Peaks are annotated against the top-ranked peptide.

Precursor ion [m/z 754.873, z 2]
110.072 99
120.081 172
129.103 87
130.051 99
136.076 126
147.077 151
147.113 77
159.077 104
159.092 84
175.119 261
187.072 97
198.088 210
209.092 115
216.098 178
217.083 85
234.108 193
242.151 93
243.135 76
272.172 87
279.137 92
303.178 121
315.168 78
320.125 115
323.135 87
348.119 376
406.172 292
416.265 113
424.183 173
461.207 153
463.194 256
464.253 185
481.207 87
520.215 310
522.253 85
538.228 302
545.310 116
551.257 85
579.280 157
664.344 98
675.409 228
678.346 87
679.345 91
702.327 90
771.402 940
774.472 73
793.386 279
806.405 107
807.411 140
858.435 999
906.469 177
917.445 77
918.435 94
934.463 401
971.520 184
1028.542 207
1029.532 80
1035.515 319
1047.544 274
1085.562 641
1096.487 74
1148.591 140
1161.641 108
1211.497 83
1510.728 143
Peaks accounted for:
m/z 175.119: y_1 +R
m/z 303.178: y_2 +Q
m/z 416.265: y_3 +L
m/z 545.310: y_4 +E
m/z 771.402: y_6 +PE
m/z 858.435: y_7 +S
m/z 971.520: y_8 +L
m/z 1028.542: y_9 +G
m/z 1085.562: y_10 +G
m/z 209.092: b_2 +(pyro)-QP
m/z 323.135: b_4 +GG
m/z 424.183: b_5 +T
m/z 481.207: b_6 +G
m/z 538.228: b_7 +G
m/z 406.172: b_5-H2O
m/z 463.194: b_6-H2O
m/z 520.215: b_7-H2O
m/z 159.077: int. GT
m/z 198.088: int. GGT-H2O
m/z 216.098: int. GGT
m/z 242.151: int. LQ
m/z 243.135: int. EL
m/z 315.168: int. GGLS
First choice: (pyro)-QPGGTGGLSPEELQR
Certainty: 99%
Chemical formula: C63H101N19O24
Theoretical neutral mass: 1507.7267 Da
Matched intensity: 51%
Bonds covered: 11 of 14
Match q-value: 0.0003
Protein match: Coupling of ubiquitin conjugation to ER degradation protein 1 (SMACR_00879, A0A8S8ZJG1)
Protein positions: 37-51
Species: Sordaria macrospora
Measured neutral mass: 1507.731 Da

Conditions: Sample organism: Sordaria macrospora. The study asks which proteins interact with the putative nucleoporin POM33 in Sordaria macrospora, and whether it anchors the STRIPAK complex. TagRFP-T pulldowns from a POM33-TagRFP-T complemented deletion strain were compared with a free TagRFP-T control strain, with three biological replicates in two independent experiments, followed by label-free quantification. Recorded for this sample: material: mycelium; medium: biomalt maize medium (BMM), liquid; time: 3 days growth; extract: anti-TagRFP-T pulldown, in-gel tryptic digest. Digestion was done with trypsin. The instrument in this experiment was Q Exactive HF. Where isotope peaks gave a fragment's charge, it was converted to its singly charged m/z.